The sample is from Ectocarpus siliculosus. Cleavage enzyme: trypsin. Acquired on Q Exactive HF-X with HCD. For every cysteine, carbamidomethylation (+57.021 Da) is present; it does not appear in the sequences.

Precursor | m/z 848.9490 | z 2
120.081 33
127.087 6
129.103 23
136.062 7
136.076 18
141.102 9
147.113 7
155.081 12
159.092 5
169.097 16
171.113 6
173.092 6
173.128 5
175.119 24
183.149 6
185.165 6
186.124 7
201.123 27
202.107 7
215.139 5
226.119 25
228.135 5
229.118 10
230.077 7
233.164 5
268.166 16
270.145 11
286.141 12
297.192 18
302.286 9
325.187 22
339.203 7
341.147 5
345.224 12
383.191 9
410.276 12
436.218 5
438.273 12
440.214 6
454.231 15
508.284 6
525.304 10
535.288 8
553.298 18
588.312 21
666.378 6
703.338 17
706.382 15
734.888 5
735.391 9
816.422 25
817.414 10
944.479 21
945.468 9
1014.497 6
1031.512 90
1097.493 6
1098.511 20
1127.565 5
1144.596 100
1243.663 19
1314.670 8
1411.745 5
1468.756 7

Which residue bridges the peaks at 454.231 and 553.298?
A residue mass of 99.068, that of valine (V), matches the observed gap of 99.067.

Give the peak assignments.
175.12 (y(1) +R) | 345.22 (y(3) +AV) | 588.31 (y(5) +NE) | 703.34 (y(6) +D) | 816.42 (y(7) +L) | 944.48 (y(8) +Q) | 1031.51 (y(9) +S) | 1144.60 (y(10) +L) | 1243.66 (y(11) +V) | 1411.75 (y(13) +PA) | 706.38 (y(13)²⁺) | 734.89 (y(14)²⁺ +G) | 229.12 (b(2) +DI) | 286.14 (b(3) +G) | 383.19 (b(4) +P) | 454.23 (b(5) +A) | 553.30 (b(6) +V) | 666.38 (b(7) +L) | 1127.57 (y(10)-NH3) | 436.22 (b(5)-H2O) | 535.29 (b(6)-H2O) | 201.12 (a(2)) | 525.30 (a(6)) | 127.09 (internal GP-CO) | 141.10 (internal PA-CO) | 155.08 (internal GP) | 169.10 (internal PA) | 171.11 (internal IG) | 226.12 (internal GPA) | 230.08 (internal DN) | 268.17 (internal IGP) | 325.19 (internal GPAV) | 339.20 (internal IGPA) | 735.39 (y(14)²⁺ iso1)

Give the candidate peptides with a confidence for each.
DIGPAVLSQLDNEAVR
Match probability: 99%